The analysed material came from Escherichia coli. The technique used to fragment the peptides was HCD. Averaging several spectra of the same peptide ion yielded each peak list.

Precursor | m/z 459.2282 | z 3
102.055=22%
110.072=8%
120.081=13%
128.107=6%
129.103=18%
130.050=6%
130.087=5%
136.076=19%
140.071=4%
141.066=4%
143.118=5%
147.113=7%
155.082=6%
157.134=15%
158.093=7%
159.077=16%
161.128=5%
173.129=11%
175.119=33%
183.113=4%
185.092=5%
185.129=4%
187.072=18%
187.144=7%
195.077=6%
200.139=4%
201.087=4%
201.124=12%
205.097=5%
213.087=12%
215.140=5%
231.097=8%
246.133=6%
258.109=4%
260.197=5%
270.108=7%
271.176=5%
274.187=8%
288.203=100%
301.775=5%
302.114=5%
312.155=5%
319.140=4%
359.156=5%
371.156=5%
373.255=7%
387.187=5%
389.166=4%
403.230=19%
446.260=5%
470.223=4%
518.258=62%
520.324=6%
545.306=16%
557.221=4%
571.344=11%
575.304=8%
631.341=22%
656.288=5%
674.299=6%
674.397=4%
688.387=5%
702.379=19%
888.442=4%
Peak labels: y1 +R at 175.119, y2 +L at 288.203, y3 +D at 403.230, y4 +D at 518.258, y5 +I at 631.341, y6 +A at 702.379, y8 +GE at 888.442, b2 +VT at 201.124, b4 +GE at 387.187, b7 +TGE at 674.299, y1-17 at 158.093, y2-17 at 271.176, b2-18 at 183.113, b5-18 at 470.223, b7-18 at 656.288, a2 at 173.129, TG-18 internal at 141.066, AI-28 internal at 157.134, TG internal at 159.077, AI internal at 185.129, GE internal at 187.072, EA internal at 201.087, ET-18 internal at 213.087, ET internal at 231.097, GEA internal at 258.109, TGEA internal at 359.156, TGET internal at 389.166, imm E at 102.055
Suggested sequence: VTGETGEAIDDLR
ID confidence: high
Also possible: -
Formula: C56H94N16O24
Monoisotopic mass: 1374.6627 Da
Share of listed intensity explained: 64%
Protein: UPF0149 protein YgfB (ygfB, P0A8C4)
Protein positions: 126-138